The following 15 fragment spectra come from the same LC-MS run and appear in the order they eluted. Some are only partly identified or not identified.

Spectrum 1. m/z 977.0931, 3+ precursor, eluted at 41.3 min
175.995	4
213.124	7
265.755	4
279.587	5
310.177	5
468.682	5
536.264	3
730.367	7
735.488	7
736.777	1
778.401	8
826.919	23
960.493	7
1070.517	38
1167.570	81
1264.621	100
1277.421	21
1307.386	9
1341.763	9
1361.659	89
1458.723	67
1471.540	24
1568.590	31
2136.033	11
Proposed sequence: AAGEDDN(+0.98)GC(+57.02)RDDPPPPPPPPTSGGSGSAPR
Certainty: toss-up
Fragment assignments:
- 778.401: y17(2+)
- 826.919: y18(2+)
- 1070.517: y12
- 1167.570: y13
- 1264.621: y14
- 1277.421: b12
- 1361.659: y15
- 1458.723: y16
- 1471.540: b14
- 1568.590: b15

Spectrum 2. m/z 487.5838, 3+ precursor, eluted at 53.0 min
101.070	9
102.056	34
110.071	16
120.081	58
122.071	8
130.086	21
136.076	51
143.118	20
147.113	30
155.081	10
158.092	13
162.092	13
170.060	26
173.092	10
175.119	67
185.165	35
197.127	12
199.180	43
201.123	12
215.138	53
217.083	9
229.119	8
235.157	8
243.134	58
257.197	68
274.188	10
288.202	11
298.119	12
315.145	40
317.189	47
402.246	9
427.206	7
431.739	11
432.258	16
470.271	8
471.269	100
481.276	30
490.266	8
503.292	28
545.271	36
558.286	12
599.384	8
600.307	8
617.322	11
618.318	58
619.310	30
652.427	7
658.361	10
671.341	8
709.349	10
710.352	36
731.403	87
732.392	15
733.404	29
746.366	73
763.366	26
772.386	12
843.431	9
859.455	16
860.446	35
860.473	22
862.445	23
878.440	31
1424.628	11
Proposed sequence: N(+0.98)LSREELEEVNK
Certainty: long shot
Other possibilities: NLSREELEEVNK picked at isotope +1 (long shot); PGAPVMPHNGTQVR (long shot)
Fragment assignments, taking the likeliest candidate:
- 102.056: imm. E
- 130.086: y1-17
- 147.113: y1
- 201.123: a2
- 229.119: b2
- 600.307: y5-18
- 618.318: y5
- 731.403: y6
- 843.431: b7
- 860.446: y7

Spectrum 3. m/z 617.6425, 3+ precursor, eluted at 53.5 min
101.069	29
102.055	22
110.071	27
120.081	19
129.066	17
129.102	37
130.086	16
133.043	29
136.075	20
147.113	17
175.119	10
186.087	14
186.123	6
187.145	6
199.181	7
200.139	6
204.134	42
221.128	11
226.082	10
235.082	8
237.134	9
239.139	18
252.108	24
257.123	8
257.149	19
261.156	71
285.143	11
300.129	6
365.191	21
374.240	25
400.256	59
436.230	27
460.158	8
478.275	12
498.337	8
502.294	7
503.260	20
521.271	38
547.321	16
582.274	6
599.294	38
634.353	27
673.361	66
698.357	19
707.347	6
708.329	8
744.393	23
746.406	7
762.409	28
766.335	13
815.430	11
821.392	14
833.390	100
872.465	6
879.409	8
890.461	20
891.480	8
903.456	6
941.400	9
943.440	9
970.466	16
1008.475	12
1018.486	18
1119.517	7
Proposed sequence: (+42.01)-EIVHIQAGQC(+57.02)GNQIGGK
Certainty: very likely
Elemental formula: C77H127N25O26S
Fragment assignments:
- 101.069: imm. Q
- 102.055: imm. E
- 110.071: imm. H
- 129.066: internal AG
- 129.102: y1-18
- 130.086: y1-17
- 133.043: imm. C(cam)
- 147.113: y1
- 186.087: internal GQ
- 186.123: y2-18
- 204.134: y2
- 237.134: internal VH
- 257.123: internal QAG
- 257.149: a2
- 261.156: y3
- 285.143: b2
- 300.129: internal GNQ
- 374.240: y4
- 460.158: internal QC(+57.02)GN
- 478.275: internal VHIQ
- 502.294: y5
- 503.260: b4-18
- 521.271: b4
- 634.353: b5
- 673.361: y7
- 744.393: b6-18
- 762.409: b6
- 815.430: b7-18
- 833.390: y8
- 872.465: b8-18
- 890.461: b8

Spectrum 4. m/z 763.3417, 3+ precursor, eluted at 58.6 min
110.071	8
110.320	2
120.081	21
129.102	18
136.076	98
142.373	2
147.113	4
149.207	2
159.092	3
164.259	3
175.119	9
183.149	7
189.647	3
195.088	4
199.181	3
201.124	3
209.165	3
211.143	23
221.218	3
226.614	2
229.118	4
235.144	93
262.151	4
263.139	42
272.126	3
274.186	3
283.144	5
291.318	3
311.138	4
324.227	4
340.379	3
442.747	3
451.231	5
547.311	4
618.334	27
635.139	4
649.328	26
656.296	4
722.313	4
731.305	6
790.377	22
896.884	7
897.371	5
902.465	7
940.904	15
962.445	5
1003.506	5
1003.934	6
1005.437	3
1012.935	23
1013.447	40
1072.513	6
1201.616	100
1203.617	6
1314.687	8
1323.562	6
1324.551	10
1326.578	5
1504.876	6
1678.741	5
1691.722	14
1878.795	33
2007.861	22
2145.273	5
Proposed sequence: VYFSTTAGHTC(+57.02)TGDGN(+0.98)AWVSR
Certainty: very likely
Elemental formula: C98H142N28O34S
Fragment assignments:
- 110.071: imm. H
- 120.081: imm. F
- 136.076: imm. Y
- 159.092: imm. W
- 175.119: y1
- 195.088: internal GH
- 235.144: a2
- 262.151: y2
- 263.139: b2
- 283.144: internal YF-28
- 311.138: internal YF
- 618.334: y5
- 722.313: y13-18(2+)
- 731.305: y13(2+)
- 790.377: y7
- 962.445: y9
- 1005.437: b19-17(2+)
- 1013.447: y19(2+)
- 1324.551: y12
- 1326.578: b12
- 1878.795: y18
- 2007.861: y19-18

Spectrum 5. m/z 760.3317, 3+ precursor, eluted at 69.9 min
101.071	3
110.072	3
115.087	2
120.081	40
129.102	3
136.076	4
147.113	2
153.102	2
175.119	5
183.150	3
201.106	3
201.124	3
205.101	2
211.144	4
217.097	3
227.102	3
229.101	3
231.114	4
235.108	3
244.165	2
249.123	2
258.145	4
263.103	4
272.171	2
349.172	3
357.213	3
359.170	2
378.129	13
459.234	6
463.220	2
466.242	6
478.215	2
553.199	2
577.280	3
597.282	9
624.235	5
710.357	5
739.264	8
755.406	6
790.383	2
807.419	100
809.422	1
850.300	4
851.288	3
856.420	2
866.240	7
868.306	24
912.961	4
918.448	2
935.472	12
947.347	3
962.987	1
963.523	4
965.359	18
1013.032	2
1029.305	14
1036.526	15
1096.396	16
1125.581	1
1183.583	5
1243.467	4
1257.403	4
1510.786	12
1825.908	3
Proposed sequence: N(+0.98)GHNEADEPMFTQPLMYQR
Certainty: very likely
Other possibilities: NGHN(+0.98)EADEPMFTQPLMYQR (long shot)
The peaks do not settle the modification site.
Elemental formula: C97H143N27O33S2
Fragment assignments, taking the likeliest candidate:
- 101.071: imm. Q
- 110.072: imm. H
- 120.081: imm. F
- 136.076: imm. Y
- 175.119: y1
- 183.150: internal PL-28
- 201.106: internal PM-28
- 211.144: internal PL
- 227.102: internal EP
- 229.101: internal PM
- 231.114: internal FT-18
- 249.123: internal FT
- 466.242: y3
- 553.199: b5
- 597.282: y4
- 624.235: b6
- 710.357: y5
- 739.264: b7
- 790.383: y6-17
- 807.419: y6
- 850.300: b8-18
- 851.288: b8-17
- 868.306: b8
- 918.448: y7-17
- 935.472: y7
- 947.347: b9-18
- 965.359: b9
- 1036.526: y8
- 1096.396: b10
- 1183.583: y9
- 1243.467: b11

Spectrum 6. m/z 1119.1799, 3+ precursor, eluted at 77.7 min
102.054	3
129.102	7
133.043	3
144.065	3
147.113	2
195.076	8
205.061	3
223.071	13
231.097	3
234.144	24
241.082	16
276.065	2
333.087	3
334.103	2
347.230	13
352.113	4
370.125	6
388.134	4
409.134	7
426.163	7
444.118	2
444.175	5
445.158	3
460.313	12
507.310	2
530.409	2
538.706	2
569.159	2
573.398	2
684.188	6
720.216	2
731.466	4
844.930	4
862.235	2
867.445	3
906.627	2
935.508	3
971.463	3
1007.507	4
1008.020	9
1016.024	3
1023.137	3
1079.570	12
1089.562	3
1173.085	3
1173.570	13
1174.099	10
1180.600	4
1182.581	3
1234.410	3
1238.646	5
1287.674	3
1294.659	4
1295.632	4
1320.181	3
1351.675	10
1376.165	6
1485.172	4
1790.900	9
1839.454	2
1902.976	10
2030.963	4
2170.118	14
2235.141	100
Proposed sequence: (+42.01)-ESEGC(+57.02)DC(+57.02)LQGFQLTHSLGGGTGSGM(+15.99)GTLLISK
Certainty: very likely
Elemental formula: C138H223N39O52S3
Fragment assignments:
- 102.054: imm. E
- 129.102: y1-18
- 133.043: imm. C(cam)
- 144.065: a1
- 147.113: y1
- 231.097: a2
- 234.144: y2
- 241.082: b2-18
- 276.065: internal C(+57.02)D
- 333.087: internal GC(+57.02)D
- 347.230: y3
- 370.125: b3-18
- 388.134: b3
- 445.158: b4
- 460.313: y4
- 573.398: y5
- 720.216: b6
- 731.466: y7
- 844.930: y18(2+)
- 862.235: b7-18
- 935.508: y9
- 1007.507: y21-17(2+)
- 1016.024: y21(2+)
- 1079.570: y11
- 1089.562: y22(2+)
- 1173.085: y24-18(2+)
- 1173.570: y24-17(2+)
- 1238.646: y25(2+)
- 1294.659: y14
- 1351.675: y15
- 1376.165: y27(2+)
- 1902.976: y20
- 2235.141: y23

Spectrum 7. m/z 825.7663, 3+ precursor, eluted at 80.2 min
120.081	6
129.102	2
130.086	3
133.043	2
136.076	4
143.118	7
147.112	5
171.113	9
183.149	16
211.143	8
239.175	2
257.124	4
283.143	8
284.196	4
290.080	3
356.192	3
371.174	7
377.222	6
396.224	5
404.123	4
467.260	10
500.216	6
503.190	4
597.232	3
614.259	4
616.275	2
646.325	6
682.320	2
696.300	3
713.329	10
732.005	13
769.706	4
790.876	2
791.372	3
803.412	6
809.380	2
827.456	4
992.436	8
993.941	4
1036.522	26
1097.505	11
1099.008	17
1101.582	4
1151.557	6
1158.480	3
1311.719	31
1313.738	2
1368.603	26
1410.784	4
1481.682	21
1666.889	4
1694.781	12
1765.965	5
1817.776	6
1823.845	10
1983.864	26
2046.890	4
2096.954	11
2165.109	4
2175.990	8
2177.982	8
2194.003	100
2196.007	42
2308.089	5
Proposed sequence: FYGGN(+0.98)GIVGAQVPLGAGIGLAHSYR
Certainty: likely
Fragment assignments:
- 120.081: imm. F
- 136.076: imm. Y
- 283.143: a2
- 597.232: b6
- 616.275: y5-17
- 791.372: b8-18
- 803.412: y7
- 809.380: b8
- 1101.582: y11
- 1311.719: y13
- 1410.784: y14
- 1666.889: y17
- 1765.965: y18
- 2165.109: y23

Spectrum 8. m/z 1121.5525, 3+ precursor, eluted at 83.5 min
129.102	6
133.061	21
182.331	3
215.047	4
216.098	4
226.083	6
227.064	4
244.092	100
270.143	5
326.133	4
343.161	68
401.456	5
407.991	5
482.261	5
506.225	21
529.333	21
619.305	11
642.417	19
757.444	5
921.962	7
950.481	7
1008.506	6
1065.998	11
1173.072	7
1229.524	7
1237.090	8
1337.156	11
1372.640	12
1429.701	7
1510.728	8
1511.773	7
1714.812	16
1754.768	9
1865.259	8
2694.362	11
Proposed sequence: DQVYLASLETLDN(+0.98)GKPYSM(+15.99)SYNVDLPTAIK
Certainty: likely
Other possibilities: DQVYLASLETLDN(+0.98)GKP(+15.99)YSMSYNVDLPTAIK (long shot)
The peaks do not settle the modification site.
Fragment assignments, taking the likeliest candidate:
- 129.102: y1-18
- 216.098: a2
- 226.083: b2-18
- 227.064: b2-17
- 244.092: b2
- 270.143: internal PTA
- 326.133: b3-17
- 343.161: b3
- 506.225: b4
- 529.333: y5
- 619.305: b5
- 642.417: y6
- 757.444: y7
- 921.962: y16(2+)
- 950.481: y17(2+)
- 1237.090: y22(2+)
- 1337.156: y24(2+)
- 1510.728: y27(2+)
- 1714.812: y15

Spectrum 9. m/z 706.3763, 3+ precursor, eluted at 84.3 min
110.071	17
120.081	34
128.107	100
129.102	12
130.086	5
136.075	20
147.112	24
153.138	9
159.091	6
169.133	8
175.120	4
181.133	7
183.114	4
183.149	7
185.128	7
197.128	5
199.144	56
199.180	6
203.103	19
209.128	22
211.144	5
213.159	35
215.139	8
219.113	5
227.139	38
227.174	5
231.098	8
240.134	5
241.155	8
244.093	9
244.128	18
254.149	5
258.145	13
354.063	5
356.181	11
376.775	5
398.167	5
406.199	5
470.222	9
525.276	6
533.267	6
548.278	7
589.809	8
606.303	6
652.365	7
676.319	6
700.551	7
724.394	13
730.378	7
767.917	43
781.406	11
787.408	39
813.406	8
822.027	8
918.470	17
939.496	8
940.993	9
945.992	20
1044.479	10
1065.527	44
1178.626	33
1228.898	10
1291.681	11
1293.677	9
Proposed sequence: (+42.01)-LAENISGVILFHETLYQK
Certainty: likely
Fragment assignments:
- 110.071: imm. H
- 120.081: imm. F
- 128.107: a1
- 129.102: y1-18
- 130.086: y1-17
- 136.075: imm. Y
- 147.112: y1
- 197.128: internal TL-18
- 199.144: a2
- 199.180: internal IL-28
- 203.103: internal ET-28
- 209.128: b2-18
- 213.159: internal VI
- 215.139: internal TL
- 227.139: b2
- 227.174: internal IL
- 231.098: internal ET
- 244.093: internal EN
- 244.128: internal SGV
- 258.145: y2-17
- 356.181: b3
- 470.222: b4
- 533.267: y8(2+)
- 589.809: y9(2+)
- 652.365: y5
- 724.394: y12(2+)
- 767.917: y13(2+)
- 781.406: y6
- 918.470: y7
- 939.496: b9
- 945.992: y16(2+)
- 1065.527: y8
- 1178.626: y9
- 1291.681: y10

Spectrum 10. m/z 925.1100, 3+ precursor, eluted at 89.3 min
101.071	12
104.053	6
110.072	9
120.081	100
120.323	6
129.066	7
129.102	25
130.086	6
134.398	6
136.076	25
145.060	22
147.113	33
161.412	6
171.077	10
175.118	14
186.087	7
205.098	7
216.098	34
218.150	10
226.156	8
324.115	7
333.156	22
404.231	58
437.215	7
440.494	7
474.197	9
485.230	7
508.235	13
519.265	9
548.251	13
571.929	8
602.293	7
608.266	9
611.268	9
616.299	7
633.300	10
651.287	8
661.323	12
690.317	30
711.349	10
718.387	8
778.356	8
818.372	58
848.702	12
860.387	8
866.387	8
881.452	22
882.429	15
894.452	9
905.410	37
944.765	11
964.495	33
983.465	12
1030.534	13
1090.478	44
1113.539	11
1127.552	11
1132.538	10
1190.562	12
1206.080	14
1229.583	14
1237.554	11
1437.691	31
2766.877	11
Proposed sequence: SGAFGQIFRPDNFVFGQSGAGNN(+0.98)WAK
Certainty: very likely
Elemental formula: C126H177N35O37
Fragment assignments:
- 101.071: imm. Q
- 120.081: imm. F
- 129.066: internal GA
- 129.102: y1-18
- 130.086: y1-17
- 145.060: b2
- 147.113: y1
- 186.087: internal GQ
- 205.098: internal FG
- 216.098: b3
- 218.150: y2
- 333.156: internal FGQ
- 404.231: y3
- 474.197: internal PDNF
- 508.235: y10-18(2+)
- 548.251: b6
- 633.300: y5
- 661.323: b7
- 690.317: y6
- 818.372: y8
- 905.410: y9
- 964.495: b9
- 983.465: y18(2+)
- 1090.478: y11
- 1113.539: y20(2+)
- 1206.080: y22(2+)
- 1237.554: y12
- 1437.691: b13

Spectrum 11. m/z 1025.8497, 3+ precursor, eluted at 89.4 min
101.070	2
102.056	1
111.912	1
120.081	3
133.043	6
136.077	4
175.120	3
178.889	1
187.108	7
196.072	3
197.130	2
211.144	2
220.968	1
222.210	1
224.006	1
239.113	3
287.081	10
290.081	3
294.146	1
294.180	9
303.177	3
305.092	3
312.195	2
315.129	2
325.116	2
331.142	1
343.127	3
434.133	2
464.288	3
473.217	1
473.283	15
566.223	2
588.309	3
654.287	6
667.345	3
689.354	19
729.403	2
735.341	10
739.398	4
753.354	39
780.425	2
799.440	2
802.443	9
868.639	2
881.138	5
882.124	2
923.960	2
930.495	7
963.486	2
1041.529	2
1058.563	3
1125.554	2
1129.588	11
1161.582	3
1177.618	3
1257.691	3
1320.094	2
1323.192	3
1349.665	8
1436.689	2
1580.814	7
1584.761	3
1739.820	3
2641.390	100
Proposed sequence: THTQDAVPLTLGQEFSGYAQQLTN(+0.98)GLQR picked at isotope +1
Certainty: very likely
Elemental formula: C133H208N38O46
Fragment assignments:
- 101.070: imm. Q
- 102.056: imm. E
- 120.081: imm. F
- 136.077: imm. Y
- 175.120: y1
- 197.130: internal VP
- 211.144: internal PL
- 239.113: b2
- 303.177: y2
- 315.129: internal QDA
- 473.283: y4
- 566.223: b5-17
- 588.309: y5
- 654.287: b6
- 689.354: y6
- 735.341: b7-18
- 753.354: b7
- 802.443: y7
- 930.495: y8
- 963.486: b9
- 1041.529: y9-17
- 1058.563: y9
- 1129.588: y10
- 1161.582: y21(2+)
- 1177.618: b11
- 1349.665: y12
- 1436.689: y13

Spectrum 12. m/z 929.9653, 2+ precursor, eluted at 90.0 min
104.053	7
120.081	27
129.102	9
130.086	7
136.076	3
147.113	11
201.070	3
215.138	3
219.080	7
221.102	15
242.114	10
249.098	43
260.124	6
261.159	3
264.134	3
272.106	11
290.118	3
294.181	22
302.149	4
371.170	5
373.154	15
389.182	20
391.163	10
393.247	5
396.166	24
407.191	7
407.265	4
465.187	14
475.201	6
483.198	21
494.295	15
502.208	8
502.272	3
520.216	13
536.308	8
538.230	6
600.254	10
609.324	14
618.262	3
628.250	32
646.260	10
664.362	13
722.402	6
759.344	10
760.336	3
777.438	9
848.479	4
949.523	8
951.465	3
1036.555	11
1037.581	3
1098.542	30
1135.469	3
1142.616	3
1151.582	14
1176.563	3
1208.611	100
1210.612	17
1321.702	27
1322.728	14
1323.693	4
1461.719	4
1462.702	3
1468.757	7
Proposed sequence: MSATFIGN(+0.98)STAIQELFK
Certainty: likely
Other possibilities: MSATFIGN(+0.98)STAIQEIFK (long shot)
The sequence fits with Ile and with Leu.
Fragment assignments, taking the likeliest candidate:
- 104.053: imm. M
- 120.081: imm. F
- 129.102: y1-18
- 130.086: y1-17
- 147.113: y1
- 201.070: b2-18
- 219.080: b2
- 242.114: internal SAT-18
- 260.124: internal SAT
- 261.159: internal FI
- 272.106: b3-18
- 290.118: b3
- 294.181: y2
- 373.154: b4-18
- 391.163: b4
- 407.191: internal SATF
- 407.265: y3
- 520.216: b5-18
- 536.308: y4
- 538.230: b5
- 664.362: y5
- 777.438: y6
- 848.479: y7
- 949.523: y8
- 1036.555: y9
- 1151.582: y10
- 1208.611: y11
- 1321.702: y12
- 1468.757: y13

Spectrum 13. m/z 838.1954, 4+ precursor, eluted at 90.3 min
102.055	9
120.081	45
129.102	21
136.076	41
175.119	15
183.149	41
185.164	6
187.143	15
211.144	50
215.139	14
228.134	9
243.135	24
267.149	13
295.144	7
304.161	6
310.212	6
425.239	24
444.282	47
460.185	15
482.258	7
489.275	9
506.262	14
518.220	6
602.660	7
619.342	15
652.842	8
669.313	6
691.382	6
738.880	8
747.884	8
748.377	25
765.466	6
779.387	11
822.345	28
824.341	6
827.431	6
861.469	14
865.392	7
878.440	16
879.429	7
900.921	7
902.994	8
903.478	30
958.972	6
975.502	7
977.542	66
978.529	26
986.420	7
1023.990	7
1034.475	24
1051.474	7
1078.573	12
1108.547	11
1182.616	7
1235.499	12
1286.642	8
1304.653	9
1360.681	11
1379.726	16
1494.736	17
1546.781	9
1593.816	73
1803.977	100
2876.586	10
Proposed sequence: YDKVIEINLDTLEPLVN(+0.98)GPFTPDLAHPISK
Certainty: very likely
Elemental formula: C154H241N35O48
Fragment assignments:
- 102.055: imm. E
- 120.081: imm. F
- 129.102: y1-18
- 136.076: imm. Y
- 183.149: internal PL-28
- 187.143: internal TL-28
- 211.144: internal PL
- 215.139: internal TL
- 228.134: internal IN
- 243.135: internal IE
- 310.212: internal PLV
- 425.239: internal PLVN(+0.98)
- 444.282: y4
- 482.258: internal PLVN(+0.98)G
- 489.275: y9(2+)
- 506.262: b4
- 619.342: b5
- 652.842: b11(2+)
- 738.880: y14-18(2+)
- 747.884: y14(2+)
- 748.377: b6
- 765.466: y7
- 861.469: b7
- 975.502: b8
- 977.542: y9
- 1078.573: y10
- 1286.642: b11-18
- 1304.653: b11
- 1379.726: y13
- 1494.736: y14
- 1546.781: b13
- 1593.816: y15
- 1803.977: y17

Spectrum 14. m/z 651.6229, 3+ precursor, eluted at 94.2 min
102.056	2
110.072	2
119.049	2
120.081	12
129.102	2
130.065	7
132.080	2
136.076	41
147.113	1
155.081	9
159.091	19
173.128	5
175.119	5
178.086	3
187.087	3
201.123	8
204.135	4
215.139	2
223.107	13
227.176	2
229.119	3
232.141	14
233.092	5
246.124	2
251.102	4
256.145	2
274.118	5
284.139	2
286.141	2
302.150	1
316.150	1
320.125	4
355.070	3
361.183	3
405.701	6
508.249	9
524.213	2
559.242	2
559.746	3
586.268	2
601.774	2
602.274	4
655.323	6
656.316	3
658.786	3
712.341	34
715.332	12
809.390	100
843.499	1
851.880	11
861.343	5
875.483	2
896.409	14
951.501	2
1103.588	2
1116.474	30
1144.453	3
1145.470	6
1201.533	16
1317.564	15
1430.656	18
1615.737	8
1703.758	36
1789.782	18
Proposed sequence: YSSWIDSPWPGFFEGR plus a sodium ion in place of a proton (+21.982 Da), site not determined
Certainty: very likely
Fragment assignments:
- 102.056: imm. E
- 120.081: imm. F
- 136.076: imm. Y
- 155.081: internal PG
- 159.091: imm. W
- 175.119: y1
- 223.107: a2
- 232.141: y2
- 233.092: b2-18
- 246.124: internal SW-28
- 251.102: b2
- 256.145: internal PW-28
- 274.118: internal SW
- 284.139: internal PW
- 302.150: internal PGF
- 320.125: b3-18
- 361.183: y3
- 508.249: y4
- 524.213: b4
- 655.323: y5
- 658.786: y11(2+)
- 712.341: y6
- 715.332: y12(2+)
- 809.390: y7
- 851.880: y14(2+)
- 861.343: b7
- 1116.474: a9
- 1144.453: b9
- 1615.737: y13
- 1789.782: y15

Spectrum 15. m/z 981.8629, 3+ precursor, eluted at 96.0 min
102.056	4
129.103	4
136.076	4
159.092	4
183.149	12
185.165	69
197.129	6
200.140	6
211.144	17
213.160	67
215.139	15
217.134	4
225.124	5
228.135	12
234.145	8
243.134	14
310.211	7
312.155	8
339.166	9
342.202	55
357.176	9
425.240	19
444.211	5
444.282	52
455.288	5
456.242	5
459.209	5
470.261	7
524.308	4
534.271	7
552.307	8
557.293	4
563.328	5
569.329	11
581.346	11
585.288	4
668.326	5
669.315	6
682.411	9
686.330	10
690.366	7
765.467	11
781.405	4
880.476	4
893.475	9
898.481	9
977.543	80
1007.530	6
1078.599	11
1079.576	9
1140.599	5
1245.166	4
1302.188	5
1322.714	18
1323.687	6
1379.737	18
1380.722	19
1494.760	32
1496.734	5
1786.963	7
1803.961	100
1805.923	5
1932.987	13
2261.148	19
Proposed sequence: VIEINLDTLEPLVN(+0.98)GPFTPDLAHPISK
Certainty: near certain
Elemental formula: C135H215N31O42
Fragment assignments:
- 102.056: imm. E
- 129.103: y1-18
- 183.149: internal PL-28
- 185.165: a2
- 197.129: internal TL-18
- 200.140: internal IN-28
- 211.144: internal PL
- 213.160: b2
- 215.139: internal TL
- 225.124: internal IE-18
- 228.135: internal IN
- 234.145: y2
- 243.134: internal IE
- 310.211: internal PLV
- 339.166: internal EIN-18
- 342.202: b3
- 357.176: internal EIN
- 425.240: internal PLVN(+0.98)
- 444.211: internal NLDT
- 444.282: y4
- 455.288: b4
- 456.242: internal INLD
- 459.209: internal DTLE
- 470.261: internal IEIN
- 534.271: internal PDLAH
- 552.307: b5-17
- 563.328: y5-18
- 569.329: b5
- 581.346: y5
- 682.411: b6
- 690.366: y13(2+)
- 765.467: y7
- 880.476: y8
- 893.475: y17-18(2+)
- 898.481: b8
- 977.543: y9
- 1078.599: y10
- 1140.599: b10
- 1245.166: y23(2+)
- 1322.714: y12
- 1379.737: y13
- 1494.760: y14
- 1786.963: y17-17
- 1803.961: y17
- 1932.987: y18

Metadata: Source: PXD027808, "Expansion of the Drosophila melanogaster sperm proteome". Organism: Drosophila melanogaster. Proteomic analysis of sperm isolated from seminal vesicles of Drosophila melanogaster males to expand the sperm proteome. Sperm came from 7-day-old virgin and mated males, about 300 males pooled per replicate, with two biological replicates per condition planned. Sample conditions: strain: w1118; material: sperm from seminal vesicles; time: 7 days old; medium: cornmeal medium. Digested with trypsin. Mass spectrometer used: Q Exactive.